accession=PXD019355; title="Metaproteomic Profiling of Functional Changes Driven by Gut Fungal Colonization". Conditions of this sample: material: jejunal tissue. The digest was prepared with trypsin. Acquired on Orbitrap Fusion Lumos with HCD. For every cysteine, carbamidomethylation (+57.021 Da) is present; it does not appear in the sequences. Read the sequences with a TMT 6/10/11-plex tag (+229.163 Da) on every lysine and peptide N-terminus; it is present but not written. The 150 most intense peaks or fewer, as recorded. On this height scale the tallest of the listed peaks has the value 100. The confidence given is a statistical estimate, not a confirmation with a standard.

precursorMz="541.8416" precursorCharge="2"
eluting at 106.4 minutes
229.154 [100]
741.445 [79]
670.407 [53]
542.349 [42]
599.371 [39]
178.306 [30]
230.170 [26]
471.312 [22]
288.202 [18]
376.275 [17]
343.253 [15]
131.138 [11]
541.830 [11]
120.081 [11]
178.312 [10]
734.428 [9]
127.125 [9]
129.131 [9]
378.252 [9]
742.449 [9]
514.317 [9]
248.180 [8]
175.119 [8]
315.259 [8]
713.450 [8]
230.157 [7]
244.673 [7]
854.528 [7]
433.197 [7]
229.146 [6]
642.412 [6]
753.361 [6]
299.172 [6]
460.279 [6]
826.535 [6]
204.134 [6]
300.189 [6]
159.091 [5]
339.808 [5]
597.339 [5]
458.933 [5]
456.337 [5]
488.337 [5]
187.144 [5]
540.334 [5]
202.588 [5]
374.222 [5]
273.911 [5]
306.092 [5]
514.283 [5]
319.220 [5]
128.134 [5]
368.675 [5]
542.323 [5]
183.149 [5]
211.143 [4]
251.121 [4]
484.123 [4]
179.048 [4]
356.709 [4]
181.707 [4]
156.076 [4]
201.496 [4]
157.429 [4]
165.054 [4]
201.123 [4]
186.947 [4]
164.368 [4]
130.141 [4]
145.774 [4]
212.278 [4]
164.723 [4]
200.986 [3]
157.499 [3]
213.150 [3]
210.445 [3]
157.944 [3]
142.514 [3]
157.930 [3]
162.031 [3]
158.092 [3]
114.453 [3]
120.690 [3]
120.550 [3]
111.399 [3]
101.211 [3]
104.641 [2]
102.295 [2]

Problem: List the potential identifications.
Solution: LQQAALPI (confidence 98%)

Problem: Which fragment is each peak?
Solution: reporter at 127.125; reporter at 128.134; reporter at 129.131; reporter at 130.141; reporter at 131.138; y2-H2O at 211.143; y2 at 229.154; y2 isotope at 230.157; cleaved tag at 230.170; a1 at 315.259; b1 at 343.253; b2 at 471.312; b3 at 599.371; a4 at 642.412; b4 at 670.407; a5 at 713.450; b5 at 741.445; b5 isotope at 742.449; a6 at 826.535; b6 at 854.528